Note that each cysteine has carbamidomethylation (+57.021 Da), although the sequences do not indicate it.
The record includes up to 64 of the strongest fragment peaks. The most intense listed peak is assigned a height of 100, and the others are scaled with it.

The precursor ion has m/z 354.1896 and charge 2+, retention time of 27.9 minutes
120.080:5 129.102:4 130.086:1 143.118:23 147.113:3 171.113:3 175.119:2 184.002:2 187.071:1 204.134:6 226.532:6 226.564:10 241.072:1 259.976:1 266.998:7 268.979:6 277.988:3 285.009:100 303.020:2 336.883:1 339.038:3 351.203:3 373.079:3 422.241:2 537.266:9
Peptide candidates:
1. GIDAFGK - 99%
Monoisotopic mass: 706.3650 Da
Share of listed intensity explained: 28%
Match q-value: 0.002
Residues the ladder does not order: G1-I2
Explained peaks: 120.080 is imm F, 129.102 is y1-H2O, 130.086 is y1-NH3, 143.118 is a2, 147.113 is y1, 171.113 is b2, 204.134 is y2, 351.203 is y3, 422.241 is y4, 537.266 is y5

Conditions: In terms of species, the sample is from Fomitopsis pinicola. Enzyme used for proteolysis: trypsin. Source instrument: Orbitrap Exploris 480.